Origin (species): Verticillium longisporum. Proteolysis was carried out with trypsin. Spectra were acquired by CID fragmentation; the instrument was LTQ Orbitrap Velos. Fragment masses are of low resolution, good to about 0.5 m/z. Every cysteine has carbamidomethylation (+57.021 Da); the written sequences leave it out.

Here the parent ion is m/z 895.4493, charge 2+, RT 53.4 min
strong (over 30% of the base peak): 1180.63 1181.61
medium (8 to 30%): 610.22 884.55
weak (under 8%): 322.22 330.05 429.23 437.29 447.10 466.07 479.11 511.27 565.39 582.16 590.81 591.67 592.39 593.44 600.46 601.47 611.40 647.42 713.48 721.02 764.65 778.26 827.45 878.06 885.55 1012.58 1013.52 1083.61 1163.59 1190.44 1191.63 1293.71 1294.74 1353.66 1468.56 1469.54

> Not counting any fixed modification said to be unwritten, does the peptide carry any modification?
No modifications to list.

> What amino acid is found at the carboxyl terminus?
Arginine, R.

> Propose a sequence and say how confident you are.
* VYSFLPAQGNIYDFR: 99%

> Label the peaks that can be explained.
y3: 437.29
y4: 600.46
y5: 713.48
y6: 827.45
y7: 884.55
y8: 1012.58
y9: 1083.61
y10: 1180.63
y10^2: 590.81
y11: 1293.71
y11^2: 647.42
y12^2: 721.02
y13^2: 764.65
b5: 610.22
b12: 1353.66
y10-17: 1163.59
b5-18: 592.39
b5-18 isotope: 593.44
y4 isotope: 601.47
b5 isotope: 611.40
y7 isotope: 885.55
y8 isotope: 1013.52
y10 isotope: 1181.61
y11 isotope: 1294.74